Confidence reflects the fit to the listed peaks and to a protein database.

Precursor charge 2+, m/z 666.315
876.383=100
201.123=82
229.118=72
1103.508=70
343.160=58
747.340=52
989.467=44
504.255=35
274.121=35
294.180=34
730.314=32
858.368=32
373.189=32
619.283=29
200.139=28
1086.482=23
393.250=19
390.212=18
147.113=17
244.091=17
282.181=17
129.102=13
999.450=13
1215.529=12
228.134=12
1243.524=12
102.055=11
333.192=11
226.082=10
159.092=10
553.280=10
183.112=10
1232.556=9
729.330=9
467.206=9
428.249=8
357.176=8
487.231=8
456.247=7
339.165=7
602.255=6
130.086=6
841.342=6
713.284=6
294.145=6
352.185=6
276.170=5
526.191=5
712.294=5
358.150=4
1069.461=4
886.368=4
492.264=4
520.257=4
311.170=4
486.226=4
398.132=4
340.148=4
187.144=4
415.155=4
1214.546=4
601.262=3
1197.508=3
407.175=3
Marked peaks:
y(1) 147.113
y(2) 333.192
y(3) 390.212
y(4) 504.255
y(5) 619.283
y(6) 747.340
y(7) 876.383
y(8) 989.467
y(9) 1103.508
y(10) 1232.556
b(2) 229.118
b(3) 343.160
b(4) 456.247
y(1)-H2O 129.102
y(1)-NH3 130.086
y(3)-NH3 373.189
y(4)-NH3 487.231
y(5)-NH3 602.255
y(6)-H2O 729.330
y(6)-NH3 730.314
y(7)-H2O 858.368
y(9)-NH3 1086.482
y(10)-H2O 1214.546
y(10)-NH3 1215.529
a(2) 201.123
a(4) 428.249
NL-CO internal 200.139
EN-H2O internal 226.082
NL internal 228.134
EN internal 244.091
ENL-H2O internal 339.165
ENL internal 357.176
NGW internal 358.150
QDNG internal 415.155
immonium E 102.055
immonium W 159.092
Rank 1: VENLEQDNGWK
Estimated confidence: tentative
Other contenders: VENIEQDNGWK [tentative]

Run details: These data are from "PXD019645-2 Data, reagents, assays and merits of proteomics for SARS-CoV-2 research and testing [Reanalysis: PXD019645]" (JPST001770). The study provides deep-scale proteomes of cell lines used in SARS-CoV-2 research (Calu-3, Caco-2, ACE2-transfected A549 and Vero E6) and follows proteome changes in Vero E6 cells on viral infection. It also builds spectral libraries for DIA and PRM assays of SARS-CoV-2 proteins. The digest was prepared with trypsin. Measured on Orbitrap Fusion Lumos.